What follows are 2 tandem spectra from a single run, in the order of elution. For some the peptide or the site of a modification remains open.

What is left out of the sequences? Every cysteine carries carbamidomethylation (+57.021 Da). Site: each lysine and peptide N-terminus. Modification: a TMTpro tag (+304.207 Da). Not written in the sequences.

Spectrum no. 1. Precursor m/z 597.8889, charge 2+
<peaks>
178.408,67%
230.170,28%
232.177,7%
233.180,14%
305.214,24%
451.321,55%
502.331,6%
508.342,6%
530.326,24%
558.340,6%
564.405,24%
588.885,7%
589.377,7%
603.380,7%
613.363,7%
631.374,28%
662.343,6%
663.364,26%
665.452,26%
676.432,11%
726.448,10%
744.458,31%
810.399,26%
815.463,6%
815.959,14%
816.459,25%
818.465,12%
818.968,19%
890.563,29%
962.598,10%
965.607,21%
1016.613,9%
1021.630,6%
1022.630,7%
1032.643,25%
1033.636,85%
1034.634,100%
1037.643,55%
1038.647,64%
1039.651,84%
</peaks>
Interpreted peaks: no ion series assigned
ID: no confident match

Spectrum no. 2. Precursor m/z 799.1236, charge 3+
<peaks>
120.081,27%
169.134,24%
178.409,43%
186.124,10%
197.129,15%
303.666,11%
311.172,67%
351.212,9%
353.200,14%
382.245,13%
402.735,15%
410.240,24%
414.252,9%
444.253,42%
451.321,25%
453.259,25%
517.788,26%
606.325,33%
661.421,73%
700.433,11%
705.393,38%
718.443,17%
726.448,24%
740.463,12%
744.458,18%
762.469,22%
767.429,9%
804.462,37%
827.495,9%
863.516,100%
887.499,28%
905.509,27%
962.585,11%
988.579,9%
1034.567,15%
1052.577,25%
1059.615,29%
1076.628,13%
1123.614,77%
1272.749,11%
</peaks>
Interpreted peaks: no ion series assigned
ID: unassigned

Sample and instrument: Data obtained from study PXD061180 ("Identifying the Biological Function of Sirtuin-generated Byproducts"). Taxon: Homo sapiens. Sample details: strain: HCT116; material: cell lysate; extract: soluble fraction after 48-58 °C heat gradient; multiplexed treatments: water control, O-acetyl-ADP-ribose, ADP-ribose, nicotinamide, NAD, AMP (1 mM each). For digestion, trypsin was used. Instrument: Orbitrap Fusion Lumos, HCD.